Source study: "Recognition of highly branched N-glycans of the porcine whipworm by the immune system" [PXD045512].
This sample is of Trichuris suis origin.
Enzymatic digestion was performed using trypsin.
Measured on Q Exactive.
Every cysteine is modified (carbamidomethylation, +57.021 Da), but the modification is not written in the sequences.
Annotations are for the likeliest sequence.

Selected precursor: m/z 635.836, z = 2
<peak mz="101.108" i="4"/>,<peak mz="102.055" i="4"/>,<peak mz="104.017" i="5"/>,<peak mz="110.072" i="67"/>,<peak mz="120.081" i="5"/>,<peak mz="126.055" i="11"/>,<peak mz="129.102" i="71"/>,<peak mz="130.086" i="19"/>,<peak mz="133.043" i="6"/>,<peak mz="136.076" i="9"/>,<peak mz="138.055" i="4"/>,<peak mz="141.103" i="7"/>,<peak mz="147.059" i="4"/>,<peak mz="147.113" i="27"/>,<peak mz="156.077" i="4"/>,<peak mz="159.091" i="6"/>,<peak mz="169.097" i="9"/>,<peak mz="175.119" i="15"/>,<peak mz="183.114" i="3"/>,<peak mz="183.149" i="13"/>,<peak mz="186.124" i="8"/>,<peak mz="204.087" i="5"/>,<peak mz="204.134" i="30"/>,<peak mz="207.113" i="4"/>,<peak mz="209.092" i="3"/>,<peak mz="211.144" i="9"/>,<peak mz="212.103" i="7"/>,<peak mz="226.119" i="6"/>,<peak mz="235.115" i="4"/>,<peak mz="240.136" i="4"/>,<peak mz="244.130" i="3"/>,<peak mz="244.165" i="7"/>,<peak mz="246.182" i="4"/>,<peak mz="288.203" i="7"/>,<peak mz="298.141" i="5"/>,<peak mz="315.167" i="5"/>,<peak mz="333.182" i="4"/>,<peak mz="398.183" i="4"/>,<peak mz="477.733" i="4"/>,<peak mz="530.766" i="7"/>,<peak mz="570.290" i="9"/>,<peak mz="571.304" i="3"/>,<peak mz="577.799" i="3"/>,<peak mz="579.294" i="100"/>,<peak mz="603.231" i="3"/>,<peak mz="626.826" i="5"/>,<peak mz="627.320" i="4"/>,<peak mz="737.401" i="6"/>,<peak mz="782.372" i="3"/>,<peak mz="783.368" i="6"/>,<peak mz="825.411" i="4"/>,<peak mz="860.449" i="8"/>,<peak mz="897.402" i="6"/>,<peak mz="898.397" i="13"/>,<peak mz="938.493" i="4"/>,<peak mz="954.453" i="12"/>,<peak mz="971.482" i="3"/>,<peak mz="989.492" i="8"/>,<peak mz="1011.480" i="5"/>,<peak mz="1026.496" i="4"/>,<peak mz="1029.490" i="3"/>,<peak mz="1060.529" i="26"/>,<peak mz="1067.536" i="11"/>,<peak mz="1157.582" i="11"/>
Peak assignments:
147.11	y1
204.13	y2
860.45	y7
989.49	y8
1060.53	y9
530.77	y9++
1157.58	y10
579.29	y10++
211.14	b2
825.41	b7
938.49	b8
1067.54	b9
129.10	y1-H2O
130.09	y1-NH3
186.12	y2-H2O
315.17	y3-H2O
971.48	y8-H2O
570.29	y10-H2O++
183.15	a2
626.83	p-H2O++
627.32	p-NH3++
141.10	int PA-CO
169.10	int PA
298.14	int PAE
101.11	imm K
102.06	imm E
Peptide matches:
1. LPAEERELEGK	confident
PTMs: none
Molecular formula: C54H91N15O20
Calculated monoisotopic mass: 1269.6565 Da
Matched intensity: 60%
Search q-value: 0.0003
Protein: Tr-type G domain-containing protein (M513_12817, A0A085NTN8)
Protein positions: 317-327
Neutral mass: 1269.657 Da